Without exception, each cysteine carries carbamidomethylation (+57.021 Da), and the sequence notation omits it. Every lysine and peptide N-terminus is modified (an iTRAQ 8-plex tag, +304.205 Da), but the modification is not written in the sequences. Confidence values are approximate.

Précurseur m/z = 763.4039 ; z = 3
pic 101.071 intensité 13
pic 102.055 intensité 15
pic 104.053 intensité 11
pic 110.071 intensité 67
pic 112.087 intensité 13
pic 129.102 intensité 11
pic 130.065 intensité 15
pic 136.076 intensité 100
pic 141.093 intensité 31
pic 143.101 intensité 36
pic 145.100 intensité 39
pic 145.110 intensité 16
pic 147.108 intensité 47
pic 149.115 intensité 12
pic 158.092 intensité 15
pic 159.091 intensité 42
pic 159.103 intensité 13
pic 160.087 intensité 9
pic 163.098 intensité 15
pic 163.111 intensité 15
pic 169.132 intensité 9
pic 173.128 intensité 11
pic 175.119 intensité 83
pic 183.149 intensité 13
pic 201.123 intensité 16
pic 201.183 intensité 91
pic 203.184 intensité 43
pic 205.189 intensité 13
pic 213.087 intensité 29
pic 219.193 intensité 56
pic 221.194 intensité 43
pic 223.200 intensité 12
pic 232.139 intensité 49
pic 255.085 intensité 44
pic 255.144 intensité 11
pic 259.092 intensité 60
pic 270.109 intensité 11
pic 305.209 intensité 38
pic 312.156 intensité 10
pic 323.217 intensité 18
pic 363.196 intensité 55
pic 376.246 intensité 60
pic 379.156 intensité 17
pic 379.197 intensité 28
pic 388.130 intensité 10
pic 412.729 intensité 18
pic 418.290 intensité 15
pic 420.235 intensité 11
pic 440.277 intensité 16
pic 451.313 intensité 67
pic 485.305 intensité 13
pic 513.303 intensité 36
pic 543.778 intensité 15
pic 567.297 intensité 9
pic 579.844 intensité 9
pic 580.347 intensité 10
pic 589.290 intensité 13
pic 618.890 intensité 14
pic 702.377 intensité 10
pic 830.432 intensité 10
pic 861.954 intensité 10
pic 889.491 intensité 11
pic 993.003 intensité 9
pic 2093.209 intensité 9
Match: AHPDVFNM[Oxidation]LLQILEDGR, probability 99%
Elemental formula: C94[13C]7H162N27[15N]O30S
Explained intensity: 30%
Backbone bonds with an ion: 9 of 16
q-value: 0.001
Observed mass: 2287.190 Da
Residues whose order the peaks leave open: P3-D4, F6-L10, L13-D15
Peak labels: 175.119 -> y1; 232.139 -> y2; 589.290 -> y5; 702.377 -> y6; 830.432 -> y7; 376.246 -> b1; 513.303 -> b2; 363.196 -> b4^2+; 412.729 -> b5^2+; 158.092 -> y1-NH3; 101.071 -> imm Q; 102.055 -> imm E; 104.053 -> imm M; 110.071 -> imm H; 112.087 -> imm R-NH3; 305.209 -> intact tag

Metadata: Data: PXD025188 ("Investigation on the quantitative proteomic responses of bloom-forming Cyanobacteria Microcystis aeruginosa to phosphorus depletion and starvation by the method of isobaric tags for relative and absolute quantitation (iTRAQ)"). Sample origin: Microcystis aeruginosa. Sample details: strain: FACHB-905; material: cells; medium: BG-11 with varied phosphorus; time: 7 days; mixed conditions: phosphorus 5.4 mg/L (2 replicates), 0.054 mg/L (3 replicates), 0 mg/L (3 replicates); fraction: SCX fraction 10. The enzyme used for digestion was trypsin. Precursors were fragmented using HCD; instrument: Q Exactive HF.